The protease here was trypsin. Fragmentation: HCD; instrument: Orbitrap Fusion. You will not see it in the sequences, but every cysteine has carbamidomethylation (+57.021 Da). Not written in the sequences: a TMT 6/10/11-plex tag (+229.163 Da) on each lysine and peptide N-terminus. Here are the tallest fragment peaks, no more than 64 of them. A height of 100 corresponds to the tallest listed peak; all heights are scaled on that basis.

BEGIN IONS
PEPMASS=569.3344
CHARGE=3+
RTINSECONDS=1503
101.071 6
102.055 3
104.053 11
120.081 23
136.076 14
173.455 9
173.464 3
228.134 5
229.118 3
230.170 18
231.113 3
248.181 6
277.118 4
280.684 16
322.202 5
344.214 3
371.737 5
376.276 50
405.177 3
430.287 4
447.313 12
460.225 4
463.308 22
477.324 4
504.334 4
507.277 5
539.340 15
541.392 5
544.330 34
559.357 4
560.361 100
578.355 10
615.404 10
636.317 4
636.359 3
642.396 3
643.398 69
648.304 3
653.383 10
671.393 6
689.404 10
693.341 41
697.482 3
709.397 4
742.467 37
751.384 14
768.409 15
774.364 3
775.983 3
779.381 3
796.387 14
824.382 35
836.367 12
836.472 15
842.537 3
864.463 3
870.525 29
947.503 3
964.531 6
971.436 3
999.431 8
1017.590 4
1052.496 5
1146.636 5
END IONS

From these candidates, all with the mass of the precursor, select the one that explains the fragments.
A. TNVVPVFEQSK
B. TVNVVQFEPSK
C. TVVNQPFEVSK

B - TVNVVQFEPSK.

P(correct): 0.99
Matched peaks: immonium Q at 101.071 | immonium E at 102.055 | immonium F at 120.081 | int(VQ) at 228.134 | intact tag at 230.170 | int(FE) at 277.118 | y(3)(2+) at 280.684 | y(1) at 376.276 | int(QFE) at 405.177 | b(2) at 430.287 | y(2) at 463.308 | b(3) at 544.330 | y(3) at 560.361 | a(4) at 615.404 | b(4) at 643.398 | y(4)-H2O at 671.393 | y(4) at 689.404 | b(5) at 742.467 | y(5) at 836.472 | b(6) at 870.525 | y(6)-NH3 at 947.503 | y(6) at 964.531 | b(7) at 1017.590 | b(8) at 1146.636
Another precursor seems to contribute: NYEGMIDNYK, 3+, precursor 568.96. Ions: b(2) at 507.277 | y(2) at 539.340 | b(3) at 636.317 | y(3) at 653.383 | b(4) at 693.341 | y(4) at 768.409 | b(5) at 824.382 | b(7) at 1052.496